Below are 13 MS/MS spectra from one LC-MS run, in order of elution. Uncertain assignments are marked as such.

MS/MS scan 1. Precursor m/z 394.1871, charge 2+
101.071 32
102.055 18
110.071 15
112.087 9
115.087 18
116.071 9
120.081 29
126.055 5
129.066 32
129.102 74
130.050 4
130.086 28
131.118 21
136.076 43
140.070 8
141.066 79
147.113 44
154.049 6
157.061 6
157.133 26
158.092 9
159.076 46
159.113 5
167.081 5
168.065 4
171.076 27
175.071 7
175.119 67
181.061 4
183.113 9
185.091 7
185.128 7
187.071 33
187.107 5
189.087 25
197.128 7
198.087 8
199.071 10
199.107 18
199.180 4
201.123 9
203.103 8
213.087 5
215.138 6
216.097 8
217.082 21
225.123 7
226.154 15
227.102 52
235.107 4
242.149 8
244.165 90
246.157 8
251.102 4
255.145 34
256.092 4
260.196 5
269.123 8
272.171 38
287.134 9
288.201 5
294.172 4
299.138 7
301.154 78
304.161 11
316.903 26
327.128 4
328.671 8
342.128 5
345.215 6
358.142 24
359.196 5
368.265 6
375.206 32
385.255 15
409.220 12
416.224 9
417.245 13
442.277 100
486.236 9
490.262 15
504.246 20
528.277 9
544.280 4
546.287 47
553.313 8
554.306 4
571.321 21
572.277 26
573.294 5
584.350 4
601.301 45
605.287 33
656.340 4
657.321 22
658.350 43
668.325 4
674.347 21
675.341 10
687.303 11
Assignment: ADPEMPK - 98%
Modified residues: none
Explained intensity: 30%
Order not fixed by the main ion series: A1-D2
Marked peaks: 147.11 [y1], 244.17 [y2], 375.21 [y3], 504.25 [y4], 601.30 [y5], 301.15 [y5^2], 187.07 [b2], 129.10 [y1-H2O], 130.09 [y1-NH3], 226.15 [y2-H2O], 486.24 [y4-H2O], 159.08 [a2], 342.13 [int(DPE)], 358.14 [int(PEM)], 102.06 [imm. E]

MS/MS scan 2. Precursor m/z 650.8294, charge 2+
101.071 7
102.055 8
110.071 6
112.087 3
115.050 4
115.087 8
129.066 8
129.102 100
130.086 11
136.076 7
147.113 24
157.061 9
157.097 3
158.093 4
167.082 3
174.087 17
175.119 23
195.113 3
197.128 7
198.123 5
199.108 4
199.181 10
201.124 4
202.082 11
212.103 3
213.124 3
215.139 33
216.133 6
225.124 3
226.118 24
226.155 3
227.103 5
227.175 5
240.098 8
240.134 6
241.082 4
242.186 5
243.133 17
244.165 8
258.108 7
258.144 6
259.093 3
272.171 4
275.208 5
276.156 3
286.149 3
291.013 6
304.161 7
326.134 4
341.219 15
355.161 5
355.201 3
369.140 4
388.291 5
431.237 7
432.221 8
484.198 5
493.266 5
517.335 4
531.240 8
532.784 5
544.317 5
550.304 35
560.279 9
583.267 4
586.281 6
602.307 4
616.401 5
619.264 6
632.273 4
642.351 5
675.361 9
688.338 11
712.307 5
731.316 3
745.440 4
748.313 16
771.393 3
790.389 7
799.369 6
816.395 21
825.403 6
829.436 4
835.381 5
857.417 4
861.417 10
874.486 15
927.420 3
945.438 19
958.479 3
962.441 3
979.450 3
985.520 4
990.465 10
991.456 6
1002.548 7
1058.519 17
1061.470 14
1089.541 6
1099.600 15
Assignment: EILEQQQQER - 99%
Modified residues: none
Explained intensity: 23%
Order not fixed by the main ion series: E1-I2
Marked peaks: 175.12 [y1], 304.16 [y2], 432.22 [y3], 560.28 [y4], 688.34 [y5], 816.40 [y6], 945.44 [y7], 1058.52 [y8], 243.13 [b2], 158.09 [y1-NH3], 286.15 [y2-H2O], 799.37 [y6-NH3], 927.42 [y7-H2O], 225.12 [b2-H2O], 102.06 [a1], 215.14 [a2], 101.07 [imm. Q], 112.09 [imm. R-NH3]
Further peaks fit a co-eluting peptide: NSPQEEVELKK/2 at m/z 650.84, with 147.11 [y1], 202.08 [b2], 275.21 [y2], 388.29 [y3], 517.34 [y4], 616.40 [y5], 745.44 [y6], 874.49 [y7], 1002.55 [y8], 1099.60 [y9]

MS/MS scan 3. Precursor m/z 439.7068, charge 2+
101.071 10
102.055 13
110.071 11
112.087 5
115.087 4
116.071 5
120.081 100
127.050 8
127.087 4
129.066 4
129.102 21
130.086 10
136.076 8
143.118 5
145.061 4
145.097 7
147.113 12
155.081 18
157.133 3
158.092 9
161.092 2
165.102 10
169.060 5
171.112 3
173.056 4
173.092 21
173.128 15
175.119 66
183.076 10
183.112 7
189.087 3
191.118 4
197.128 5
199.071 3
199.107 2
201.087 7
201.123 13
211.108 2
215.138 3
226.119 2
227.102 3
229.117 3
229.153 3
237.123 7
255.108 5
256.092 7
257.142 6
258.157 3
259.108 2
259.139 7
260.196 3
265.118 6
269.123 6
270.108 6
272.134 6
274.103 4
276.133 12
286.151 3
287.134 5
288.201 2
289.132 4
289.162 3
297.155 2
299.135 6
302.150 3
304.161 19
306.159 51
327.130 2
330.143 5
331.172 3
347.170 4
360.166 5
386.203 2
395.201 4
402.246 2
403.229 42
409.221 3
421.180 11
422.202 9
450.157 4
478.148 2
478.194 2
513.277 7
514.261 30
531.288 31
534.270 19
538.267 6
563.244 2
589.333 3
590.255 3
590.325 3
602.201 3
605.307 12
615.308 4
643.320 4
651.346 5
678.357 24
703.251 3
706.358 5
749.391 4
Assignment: GDTALDMR - 99%
Modified residues: none
Explained intensity: 21%
Order not fixed by the main ion series: G1-D2, L5-D6
Marked peaks: 175.12 [y1], 306.16 [y2], 534.27 [y4], 605.31 [y5], 706.36 [y6], 173.06 [b2], 274.10 [b3], 158.09 [y1-NH3], 289.13 [y2-NH3], 256.09 [b3-H2O], 327.13 [b4-H2O], 145.06 [a2], 112.09 [imm. R-NH3]

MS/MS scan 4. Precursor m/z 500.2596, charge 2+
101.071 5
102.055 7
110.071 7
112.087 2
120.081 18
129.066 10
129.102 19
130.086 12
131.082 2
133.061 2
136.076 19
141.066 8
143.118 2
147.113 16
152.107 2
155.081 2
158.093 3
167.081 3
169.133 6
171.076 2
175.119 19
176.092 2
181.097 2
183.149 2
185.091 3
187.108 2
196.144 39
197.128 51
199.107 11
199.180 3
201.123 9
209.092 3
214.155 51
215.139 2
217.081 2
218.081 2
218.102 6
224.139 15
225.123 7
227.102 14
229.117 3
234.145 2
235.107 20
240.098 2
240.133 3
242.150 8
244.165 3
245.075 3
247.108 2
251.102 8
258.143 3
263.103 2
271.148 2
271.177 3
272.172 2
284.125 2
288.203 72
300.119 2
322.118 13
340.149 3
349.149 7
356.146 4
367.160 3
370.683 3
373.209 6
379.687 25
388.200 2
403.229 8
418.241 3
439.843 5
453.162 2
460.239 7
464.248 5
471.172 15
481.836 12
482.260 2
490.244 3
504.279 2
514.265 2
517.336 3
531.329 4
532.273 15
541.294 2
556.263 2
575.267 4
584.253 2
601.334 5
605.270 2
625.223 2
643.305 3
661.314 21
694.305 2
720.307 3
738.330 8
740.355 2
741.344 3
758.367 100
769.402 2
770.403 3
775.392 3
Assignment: QLPEEDLR - 99%
Modified residues: none
Explained intensity: 52%
Order not fixed by the main ion series: Q1-L2
Marked peaks: 175.12 [y1], 288.20 [y2], 403.23 [y3], 532.27 [y4], 661.31 [y5], 758.37 [y6], 379.69 [y6^2], 242.15 [b2], 158.09 [y1-NH3], 271.18 [y2-NH3], 514.27 [y4-H2O], 643.31 [y5-H2O], 740.36 [y6-H2O], 741.34 [y6-NH3], 370.68 [y6-H2O^2], 224.14 [b2-H2O], 225.12 [b2-NH3], 694.31 [b6-H2O], 101.07 [a1], 214.16 [a2], 199.11 [int(PE-CO)], 201.12 [int(DL-CO)], 209.09 [int(PE-H2O)], 217.08 [int(ED-CO)], 227.10 [int(PE)], 229.12 [int(DL)], 245.08 [int(ED)], 356.15 [int(PEE)], 471.17 [int(PEED)], 584.25 [int(PEEDL)], 102.06 [imm. E], 112.09 [imm. R-NH3]

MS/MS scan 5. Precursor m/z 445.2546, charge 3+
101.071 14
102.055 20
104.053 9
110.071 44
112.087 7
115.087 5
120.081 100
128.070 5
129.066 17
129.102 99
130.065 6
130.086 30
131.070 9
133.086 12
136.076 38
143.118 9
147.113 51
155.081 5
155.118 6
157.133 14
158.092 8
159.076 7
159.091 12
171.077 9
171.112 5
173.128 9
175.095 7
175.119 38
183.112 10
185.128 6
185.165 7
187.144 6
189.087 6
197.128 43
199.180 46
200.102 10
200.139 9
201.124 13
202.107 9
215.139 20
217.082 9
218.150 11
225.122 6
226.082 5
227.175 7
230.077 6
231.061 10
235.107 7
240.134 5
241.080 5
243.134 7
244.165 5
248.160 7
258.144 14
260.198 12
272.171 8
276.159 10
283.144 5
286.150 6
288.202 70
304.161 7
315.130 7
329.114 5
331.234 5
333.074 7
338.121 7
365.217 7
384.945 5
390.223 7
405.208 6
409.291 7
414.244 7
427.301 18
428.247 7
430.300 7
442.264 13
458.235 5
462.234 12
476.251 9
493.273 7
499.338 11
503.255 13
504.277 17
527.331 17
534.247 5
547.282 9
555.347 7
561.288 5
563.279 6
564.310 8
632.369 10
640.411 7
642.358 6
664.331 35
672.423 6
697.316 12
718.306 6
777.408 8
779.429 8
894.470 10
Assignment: KELALNTAQFAK - 99%
Modified residues: none
Explained intensity: 32%
Order not fixed by the main ion series: K1-E2, L3-A4, N6-T7
Marked peaks: 147.11 [y1], 218.15 [y2], 365.22 [y3], 183.11 [y3^2], 493.27 [y4], 564.31 [y5], 258.14 [b2], 442.26 [b4], 555.35 [b5], 129.10 [y1-H2O], 130.09 [y1-NH3], 200.14 [y2-H2O], 201.12 [y2-NH3], 476.25 [y4-NH3], 547.28 [y5-NH3], 240.13 [b2-H2O], 101.07 [imm. Q], 102.06 [imm. E], 120.08 [imm. F]
Further peaks fit a co-eluting peptide: RISGLIYEETR/3 at m/z 446.25, with 175.12 [y1], 405.21 [y3], 414.24 [b4], 527.33 [b5], 534.25 [y4], 640.41 [b6], 697.32 [y5]

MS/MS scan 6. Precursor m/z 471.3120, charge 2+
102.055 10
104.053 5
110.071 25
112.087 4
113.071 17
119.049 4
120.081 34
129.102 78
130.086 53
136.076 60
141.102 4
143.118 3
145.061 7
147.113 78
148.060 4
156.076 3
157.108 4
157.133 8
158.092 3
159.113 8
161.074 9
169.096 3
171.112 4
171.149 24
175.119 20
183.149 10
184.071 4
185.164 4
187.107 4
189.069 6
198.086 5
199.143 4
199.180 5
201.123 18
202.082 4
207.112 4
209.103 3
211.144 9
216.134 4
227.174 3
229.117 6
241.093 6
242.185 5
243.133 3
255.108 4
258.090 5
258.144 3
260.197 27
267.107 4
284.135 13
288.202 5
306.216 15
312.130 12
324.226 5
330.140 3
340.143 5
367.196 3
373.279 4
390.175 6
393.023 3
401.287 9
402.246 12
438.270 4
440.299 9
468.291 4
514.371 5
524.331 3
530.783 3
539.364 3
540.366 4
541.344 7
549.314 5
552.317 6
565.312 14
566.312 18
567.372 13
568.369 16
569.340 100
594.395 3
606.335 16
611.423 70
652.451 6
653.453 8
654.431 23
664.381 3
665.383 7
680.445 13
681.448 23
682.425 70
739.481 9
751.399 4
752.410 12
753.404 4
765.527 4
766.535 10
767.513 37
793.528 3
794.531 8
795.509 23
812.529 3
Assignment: KAIDIILR - 85%
Modified residues: none
Explained intensity: 11%
Order not fixed by the main ion series: K1-D4
Marked peaks: 175.12 [y1], 288.20 [y2], 401.29 [y3], 514.37 [y4], 541.34 [b5], 654.43 [b6], 767.51 [b7], 157.11 [y1-H2O], 158.09 [y1-NH3], 795.51 [y7-H2O], 112.09 [imm. R-NH3]
Further peaks fit a co-eluting peptide: RLPTVLLK/2 at m/z 470.32, with 147.11 [y1], 260.20 [y2], 373.28 [y3], 468.29 [b4], 680.45 [b6], 793.53 [b7]

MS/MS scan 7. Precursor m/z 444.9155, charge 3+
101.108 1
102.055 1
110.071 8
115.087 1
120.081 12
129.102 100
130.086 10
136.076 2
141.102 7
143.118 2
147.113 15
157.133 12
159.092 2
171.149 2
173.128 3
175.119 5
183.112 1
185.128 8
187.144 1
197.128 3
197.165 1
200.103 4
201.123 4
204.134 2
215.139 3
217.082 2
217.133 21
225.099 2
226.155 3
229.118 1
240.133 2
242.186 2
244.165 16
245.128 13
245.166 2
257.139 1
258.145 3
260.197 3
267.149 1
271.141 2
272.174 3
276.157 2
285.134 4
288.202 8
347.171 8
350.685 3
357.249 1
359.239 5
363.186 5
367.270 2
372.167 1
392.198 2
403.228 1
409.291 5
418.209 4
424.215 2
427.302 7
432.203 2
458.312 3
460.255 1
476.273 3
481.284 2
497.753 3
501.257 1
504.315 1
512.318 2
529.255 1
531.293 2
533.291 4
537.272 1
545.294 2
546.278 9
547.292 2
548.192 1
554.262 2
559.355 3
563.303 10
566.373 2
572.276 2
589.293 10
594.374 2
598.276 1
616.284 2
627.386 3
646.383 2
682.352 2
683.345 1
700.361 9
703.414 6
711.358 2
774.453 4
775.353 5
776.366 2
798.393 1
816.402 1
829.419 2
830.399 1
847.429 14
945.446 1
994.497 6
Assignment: KLPM[Oxidation]PSLFDIR - 55%
Marked peaks: 175.12 [y1], 288.20 [y2], 403.23 [y3], 994.50 [y8], 497.75 [y8^2], 546.28 [y9^2], 242.19 [b2], 537.27 [y9-H2O^2], 101.11 [a1], 120.08 [imm. F]
Further peaks fit a co-eluting peptide: LAAQFIPK/2 at m/z 444.27, with 147.11 [y1], 185.13 [b2], 244.17 [y2], 357.25 [y3], 504.32 [y4], 531.29 [b5], 703.41 [y6]

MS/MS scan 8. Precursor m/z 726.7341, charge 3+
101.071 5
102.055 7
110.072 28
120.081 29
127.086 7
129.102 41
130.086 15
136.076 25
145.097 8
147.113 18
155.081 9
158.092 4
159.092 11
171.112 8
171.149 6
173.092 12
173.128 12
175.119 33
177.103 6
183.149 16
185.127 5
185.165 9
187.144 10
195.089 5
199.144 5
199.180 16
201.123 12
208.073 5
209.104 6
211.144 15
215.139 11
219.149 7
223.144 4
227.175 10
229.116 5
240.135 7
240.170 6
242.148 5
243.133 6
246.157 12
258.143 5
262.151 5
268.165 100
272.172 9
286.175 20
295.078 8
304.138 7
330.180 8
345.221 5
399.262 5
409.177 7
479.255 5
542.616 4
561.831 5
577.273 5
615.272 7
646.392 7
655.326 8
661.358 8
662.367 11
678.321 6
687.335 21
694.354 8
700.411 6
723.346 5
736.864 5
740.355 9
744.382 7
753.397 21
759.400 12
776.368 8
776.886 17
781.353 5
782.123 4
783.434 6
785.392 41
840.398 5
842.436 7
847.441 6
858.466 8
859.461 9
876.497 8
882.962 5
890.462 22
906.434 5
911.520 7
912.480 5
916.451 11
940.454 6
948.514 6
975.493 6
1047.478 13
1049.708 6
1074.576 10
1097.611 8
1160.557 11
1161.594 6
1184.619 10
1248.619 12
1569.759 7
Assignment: ATILPLPSHSSVQM[Oxidation]QNLVAR - 90%
Modified residues: oxidation on M14
Explained intensity: 38%
Order not fixed by the main ion series: A1-T2, P5-L6, S8-H9, Q15-L17
Marked peaks: 175.12 [y1], 246.16 [y2], 345.22 [y3], 700.41 [y6], 847.44 [y7], 975.49 [y8], 1074.58 [y9], 1161.59 [y10], 1248.62 [y11], 736.86 [y13^2], 1569.76 [y14], 785.39 [y14^2], 890.46 [y16^2], 173.09 [b2], 286.18 [b3], 399.26 [b4], 158.09 [y1-NH3], 753.40 [y14-CH4SO^2], 776.89 [y14-NH3^2], 858.47 [y16-CH4SO^2], 155.08 [b2-H2O], 268.17 [b3-H2O], 145.10 [a2], 101.07 [imm. Q], 110.07 [imm. H]

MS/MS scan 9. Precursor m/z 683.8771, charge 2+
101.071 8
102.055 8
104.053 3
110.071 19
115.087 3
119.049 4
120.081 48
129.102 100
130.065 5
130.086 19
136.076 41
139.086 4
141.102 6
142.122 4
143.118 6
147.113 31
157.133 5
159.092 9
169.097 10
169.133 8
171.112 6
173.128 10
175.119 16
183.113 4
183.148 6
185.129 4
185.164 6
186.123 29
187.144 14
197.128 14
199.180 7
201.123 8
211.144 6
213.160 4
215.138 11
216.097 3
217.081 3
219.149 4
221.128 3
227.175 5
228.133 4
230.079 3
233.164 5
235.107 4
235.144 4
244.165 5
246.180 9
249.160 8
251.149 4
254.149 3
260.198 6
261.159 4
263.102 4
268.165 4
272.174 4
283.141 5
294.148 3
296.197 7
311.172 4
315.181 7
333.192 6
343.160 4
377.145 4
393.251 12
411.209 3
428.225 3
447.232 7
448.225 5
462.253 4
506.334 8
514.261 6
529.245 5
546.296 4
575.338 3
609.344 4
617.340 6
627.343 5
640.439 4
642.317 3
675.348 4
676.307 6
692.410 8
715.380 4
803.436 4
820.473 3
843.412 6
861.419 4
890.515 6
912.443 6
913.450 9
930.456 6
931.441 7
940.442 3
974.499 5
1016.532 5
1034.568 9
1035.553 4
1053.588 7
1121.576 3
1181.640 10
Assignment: GKFDVQWIFVK - 99%
Modified residues: none
Explained intensity: 45%
Order not fixed by the main ion series: G1-K2
Marked peaks: 147.11 [y1], 246.18 [y2], 393.25 [y3], 506.33 [y4], 692.41 [y5], 820.47 [y6], 1034.57 [y8], 1181.64 [y9], 186.12 [b2], 333.19 [b3], 448.23 [b4], 675.35 [b6], 861.42 [b7], 974.50 [b8], 1121.58 [b9], 129.10 [y1-H2O], 130.09 [y1-NH3], 803.44 [y6-NH3], 169.10 [b2-NH3], 315.18 [b3-H2O], 843.41 [b7-H2O], 343.16 [int(DVQ)], 428.23 [int(QWI)], 101.07 [imm. Q], 120.08 [imm. F], 159.09 [imm. W]
Further peaks fit a co-eluting peptide: LTVYTTLIDVTK/2 at m/z 683.90, with 215.14 [b2], 462.25 [y4], 575.34 [y5], 890.52 [y8], 1053.59 [y9]

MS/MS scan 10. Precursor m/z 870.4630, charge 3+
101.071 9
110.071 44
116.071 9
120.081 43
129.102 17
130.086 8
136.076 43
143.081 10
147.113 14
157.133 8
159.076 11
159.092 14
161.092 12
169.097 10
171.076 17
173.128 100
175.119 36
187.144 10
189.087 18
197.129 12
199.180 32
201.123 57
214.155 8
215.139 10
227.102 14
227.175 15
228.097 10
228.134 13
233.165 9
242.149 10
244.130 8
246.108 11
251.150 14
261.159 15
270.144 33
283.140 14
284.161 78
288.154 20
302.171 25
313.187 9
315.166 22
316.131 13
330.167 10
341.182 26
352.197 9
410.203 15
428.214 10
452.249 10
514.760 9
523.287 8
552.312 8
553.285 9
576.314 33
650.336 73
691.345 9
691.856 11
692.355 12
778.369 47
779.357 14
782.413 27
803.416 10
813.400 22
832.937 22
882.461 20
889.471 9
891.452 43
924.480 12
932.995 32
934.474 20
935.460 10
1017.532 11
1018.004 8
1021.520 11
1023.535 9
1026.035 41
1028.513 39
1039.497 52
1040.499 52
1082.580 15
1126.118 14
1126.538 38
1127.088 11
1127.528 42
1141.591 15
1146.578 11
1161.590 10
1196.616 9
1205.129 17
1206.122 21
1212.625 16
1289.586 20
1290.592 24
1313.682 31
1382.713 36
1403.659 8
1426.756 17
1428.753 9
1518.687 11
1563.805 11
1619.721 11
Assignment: SLSASLWSLTHLTALHLSDNSLSR - 99%
Modified residues: none
Explained intensity: 42%
Order not fixed by the main ion series: S1-L2, A4-S5, N20-S23
Marked peaks: 175.12 [y1], 576.31 [y5], 691.35 [y6], 778.37 [y7], 891.45 [y8], 1028.51 [y9], 514.76 [y9^2], 1141.59 [y10], 1212.63 [y11], 1313.68 [y12], 1426.76 [y13], 1563.81 [y14], 782.41 [y14^2], 832.94 [y15^2], 889.47 [y16^2], 933.00 [y17^2], 1026.04 [y18^2], 1082.58 [y19^2], 1205.13 [y22^2], 201.12 [b2], 288.15 [b3], 1017.53 [b19^2], 924.48 [y17-NH3^2], 1196.62 [y22-NH3^2], 270.14 [b3-H2O], 341.18 [b4-H2O], 428.21 [b5-H2O], 173.13 [a2], 228.10 [int(SAS-H2O)], 246.11 [int(SAS)], 315.17 [int(NSL)], 352.20 [int(LTH)], 110.07 [imm. H], 159.09 [imm. W]
Further peaks fit a co-eluting peptide: STLINSLFLTDLYSPEYPGPSHR/3 at m/z 869.78, with 189.09 [b2], 302.17 [b3], 553.29 [y5], 650.34 [y6], 813.40 [y7], 1039.50 [y9], 1289.59 [y11]

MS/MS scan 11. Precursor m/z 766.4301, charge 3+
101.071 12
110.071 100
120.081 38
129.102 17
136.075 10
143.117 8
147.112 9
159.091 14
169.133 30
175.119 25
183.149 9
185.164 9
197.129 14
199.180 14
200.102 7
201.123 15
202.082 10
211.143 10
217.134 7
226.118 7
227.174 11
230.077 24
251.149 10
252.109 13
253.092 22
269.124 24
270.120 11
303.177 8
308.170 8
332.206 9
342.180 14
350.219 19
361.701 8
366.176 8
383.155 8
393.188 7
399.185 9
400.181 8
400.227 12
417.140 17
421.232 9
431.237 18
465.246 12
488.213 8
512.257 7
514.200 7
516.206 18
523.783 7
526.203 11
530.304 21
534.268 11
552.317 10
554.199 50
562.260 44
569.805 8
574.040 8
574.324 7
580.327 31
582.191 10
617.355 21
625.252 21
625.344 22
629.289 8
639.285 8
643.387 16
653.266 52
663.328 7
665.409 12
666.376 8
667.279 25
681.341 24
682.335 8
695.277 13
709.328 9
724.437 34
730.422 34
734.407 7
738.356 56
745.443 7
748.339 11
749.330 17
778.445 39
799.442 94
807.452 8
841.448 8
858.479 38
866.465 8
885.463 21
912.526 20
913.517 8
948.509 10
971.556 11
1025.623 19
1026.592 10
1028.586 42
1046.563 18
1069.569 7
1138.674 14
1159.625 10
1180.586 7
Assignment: AVHFGLPYLASLGIQSLVQQR - 99%
Modified residues: none
Explained intensity: 28%
Order not fixed by the main ion series: A1-H3, F4-G5, L9-A10, S11-L12
Marked peaks: 175.12 [y1], 303.18 [y2], 431.24 [y3], 530.30 [y4], 643.39 [y5], 730.42 [y6], 858.48 [y7], 971.56 [y8], 1028.59 [y9], 308.17 [b3], 512.26 [b5], 625.34 [b6], 361.70 [b7^2], 885.46 [b8], 1069.57 [b10], 841.45 [y7-NH3], 421.23 [y7-NH3^2], 913.52 [y17-NH3^2], 569.81 [b11-H2O^2], 143.12 [a2], 101.07 [imm. Q], 110.07 [imm. H], 120.08 [imm. F], 136.08 [imm. Y]
Further peaks fit a co-eluting peptide: HVSILDLPGNILIIPQATLGGR/3 at m/z 766.45, with 778.45 [b7], 799.44 [y8], 912.53 [y9], 1046.56 [b10]

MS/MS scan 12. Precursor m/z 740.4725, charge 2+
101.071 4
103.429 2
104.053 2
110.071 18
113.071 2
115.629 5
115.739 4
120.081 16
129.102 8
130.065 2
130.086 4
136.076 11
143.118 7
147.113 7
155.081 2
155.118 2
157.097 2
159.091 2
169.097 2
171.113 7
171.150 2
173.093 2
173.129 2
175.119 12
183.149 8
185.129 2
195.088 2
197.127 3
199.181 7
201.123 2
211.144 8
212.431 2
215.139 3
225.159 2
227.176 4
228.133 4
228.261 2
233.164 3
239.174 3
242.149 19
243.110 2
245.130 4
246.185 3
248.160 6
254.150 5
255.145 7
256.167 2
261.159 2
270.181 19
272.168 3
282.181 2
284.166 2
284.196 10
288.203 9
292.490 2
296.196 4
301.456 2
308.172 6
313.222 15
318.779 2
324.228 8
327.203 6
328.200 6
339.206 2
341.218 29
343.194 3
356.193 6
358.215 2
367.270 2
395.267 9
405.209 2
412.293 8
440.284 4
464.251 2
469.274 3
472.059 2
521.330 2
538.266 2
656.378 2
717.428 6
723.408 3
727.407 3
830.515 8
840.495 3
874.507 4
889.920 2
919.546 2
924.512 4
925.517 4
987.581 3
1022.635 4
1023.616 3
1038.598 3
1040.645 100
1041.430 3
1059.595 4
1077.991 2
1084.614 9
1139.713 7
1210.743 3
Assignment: VGLAVPILSTVAALR - 90%
Modified residues: none
Explained intensity: 47%
Order not fixed by the main ion series: V1-G2, P6-I7, S9-A13
Marked peaks: 175.12 [y1], 288.20 [y2], 717.43 [y7], 830.52 [y8], 1040.65 [y10], 1139.71 [y11], 1210.74 [y12], 157.10 [b2], 270.18 [b3], 341.22 [b4], 440.28 [b5], 1022.64 [y10-H2O], 1023.62 [y10-NH3], 129.10 [a2], 313.22 [a4], 412.29 [a5], 242.15 [int(GLA)], 256.17 [int(AAL)], 284.20 [int(LAV)], 324.23 [int(PIL)]

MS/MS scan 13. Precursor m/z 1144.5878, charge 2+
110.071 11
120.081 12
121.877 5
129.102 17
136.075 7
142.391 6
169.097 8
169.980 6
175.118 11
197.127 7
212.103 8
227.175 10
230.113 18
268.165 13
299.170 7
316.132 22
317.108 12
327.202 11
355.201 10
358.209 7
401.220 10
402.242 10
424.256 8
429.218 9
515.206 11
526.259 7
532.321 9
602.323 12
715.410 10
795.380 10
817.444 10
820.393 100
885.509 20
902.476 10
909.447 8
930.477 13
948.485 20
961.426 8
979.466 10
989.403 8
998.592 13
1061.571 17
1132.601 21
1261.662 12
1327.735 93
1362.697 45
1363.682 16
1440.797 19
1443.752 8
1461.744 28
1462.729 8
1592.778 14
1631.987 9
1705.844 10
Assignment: TQTSDPAM[Oxidation]LPTMIGLLAEAGVR - 90%
Modified residues: oxidation on M8
Explained intensity: 30%
Order not fixed by the main ion series: T1-Q2, T3-L9, P10-M12, G14-L15, A17-E18, A19-V21
Marked peaks: 175.12 [y1], 402.24 [y4], 602.32 [y6], 715.41 [y7], 885.51 [y9], 998.59 [y10], 1327.74 [y13], 230.11 [b2], 961.43 [b9], 212.10 [b2-H2O], 515.21 [b5-H2O], 316.13 [int(PAM[Oxidation])], 429.22 [int(PAM[Oxidation]L)]

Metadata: Species: Homo sapiens. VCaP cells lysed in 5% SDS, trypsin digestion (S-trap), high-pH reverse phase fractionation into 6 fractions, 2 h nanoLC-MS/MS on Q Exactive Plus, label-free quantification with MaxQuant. For digestion, trypsin was used. Precursors were fragmented using HCD; instrument: Q Exactive Plus.